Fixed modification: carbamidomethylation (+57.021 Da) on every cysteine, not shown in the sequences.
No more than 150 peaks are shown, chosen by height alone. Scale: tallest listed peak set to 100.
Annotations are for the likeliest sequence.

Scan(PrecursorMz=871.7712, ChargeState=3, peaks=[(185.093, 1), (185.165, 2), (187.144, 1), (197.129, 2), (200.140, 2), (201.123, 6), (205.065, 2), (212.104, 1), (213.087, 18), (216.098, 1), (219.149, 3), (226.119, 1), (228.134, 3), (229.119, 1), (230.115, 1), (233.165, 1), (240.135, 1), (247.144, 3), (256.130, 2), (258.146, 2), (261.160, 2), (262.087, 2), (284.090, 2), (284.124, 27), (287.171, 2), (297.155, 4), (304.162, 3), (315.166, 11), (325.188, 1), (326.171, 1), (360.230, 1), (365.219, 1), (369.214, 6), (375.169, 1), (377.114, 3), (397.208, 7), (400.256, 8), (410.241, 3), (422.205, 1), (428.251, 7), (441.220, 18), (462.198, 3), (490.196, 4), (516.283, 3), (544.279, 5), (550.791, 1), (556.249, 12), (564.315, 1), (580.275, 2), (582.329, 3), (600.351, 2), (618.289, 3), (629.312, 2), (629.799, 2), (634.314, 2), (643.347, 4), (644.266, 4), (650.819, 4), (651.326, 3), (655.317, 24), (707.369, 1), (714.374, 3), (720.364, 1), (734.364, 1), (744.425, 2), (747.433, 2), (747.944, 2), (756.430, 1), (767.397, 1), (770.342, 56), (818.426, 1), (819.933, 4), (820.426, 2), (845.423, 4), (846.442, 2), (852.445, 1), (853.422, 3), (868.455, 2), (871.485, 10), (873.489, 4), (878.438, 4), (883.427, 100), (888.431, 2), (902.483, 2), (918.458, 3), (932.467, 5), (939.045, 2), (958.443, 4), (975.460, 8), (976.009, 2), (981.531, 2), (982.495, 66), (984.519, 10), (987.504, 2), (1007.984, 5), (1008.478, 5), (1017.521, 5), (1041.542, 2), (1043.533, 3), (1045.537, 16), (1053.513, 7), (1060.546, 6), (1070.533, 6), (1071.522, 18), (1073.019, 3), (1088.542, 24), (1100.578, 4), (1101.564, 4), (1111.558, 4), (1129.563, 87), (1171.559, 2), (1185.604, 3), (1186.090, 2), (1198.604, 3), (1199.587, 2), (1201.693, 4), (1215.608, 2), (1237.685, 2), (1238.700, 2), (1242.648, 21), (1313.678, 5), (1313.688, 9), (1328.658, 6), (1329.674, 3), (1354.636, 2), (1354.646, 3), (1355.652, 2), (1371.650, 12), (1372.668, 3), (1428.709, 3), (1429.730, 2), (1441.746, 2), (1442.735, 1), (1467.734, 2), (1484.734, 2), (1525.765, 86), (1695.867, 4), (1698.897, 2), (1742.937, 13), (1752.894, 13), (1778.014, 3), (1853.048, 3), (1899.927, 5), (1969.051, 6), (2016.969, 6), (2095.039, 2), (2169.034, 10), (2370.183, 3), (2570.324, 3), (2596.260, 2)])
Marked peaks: y2+ = 304.162; y3+ = 441.220; y4+ = 556.249; y5+ = 655.317; y6+ = 770.342; y7+ = 883.427; y8+ = 982.495; y9+ = 1129.563; y10+ = 1242.648; y11+ = 1313.688; y12+ = 1428.709; y13+ = 1525.765; y14++ = 819.933; y15+ = 1695.867; y16+ = 1752.894; y17+ = 1899.927; y18++ = 1007.984; b2+ = 201.123; b3+ = 258.146; b4+ = 315.166; b5+ = 428.251; b7+ = 714.374; b10+ = 975.460; b11+ = 1088.542; b12+ = 1185.604; b13++ = 650.819; b14+ = 1371.650; b15+ = 1484.734; y9-H2O+ = 1111.558; y19-NH3+ = 2169.034; b3-H2O+ = 240.135; b4-H2O+ = 297.155; b5-H2O+ = 410.241; b6-NH3+ = 582.329; b8-H2O++ = 422.205; b11-H2O+ = 1070.533; b11-NH3+ = 1071.522; b14-NH3+ = 1354.646; b15-NH3++ = 734.364; a4+ = 287.171; a5+ = 400.256; a11+ = 1060.546; PD-CO internal = 185.093; M[Oxidation]G internal = 205.065; PD internal = 213.087; FV-CO internal = 219.149; LGG internal = 228.134; ID internal = 229.119; LF-CO internal = 233.165; FV internal = 247.144; LF internal = 261.160; M[Oxidation]GG internal = 262.087; PDA internal = 284.124; GGLP internal = 325.188; LPD internal = 326.171; LFV internal = 360.230; M[Oxidation]GGL internal = 375.169; DM[Oxidation]GG internal = 377.114; LPDA internal = 397.208; PDALF internal = 544.279; PDALFV internal = 643.347; b13++ isotope = 651.326; y18++ isotope = 1008.478; b14-NH3+ isotope = 1355.652
Candidate sequences:
1) SLGGIK[Carbamyl]DM[Oxidation]GGLPDALFVIDVDHER | good, 90%
Modified residues: carbamylation on K6 and oxidation on M8
Chemical formula: C113H181N31O38S
Precursor error: +0.5 ppm
Backbone bonds with an ion: 21 of 23
Precursor neutral mass: 2612.292 Da
Order not fixed by the main ion series: S1-L2, E23-R24

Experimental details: Species of origin: Pseudomonas aeruginosa BWHPSA046. Sample conditions: strain: PAO1; material: total cell lysate; extract: streptavidin enrichment of desthiobiotin-clicked proteins. The digestion used trypsin. MS instrument: Q Exactive Plus. Note that fragments of known charge are reported as if singly charged.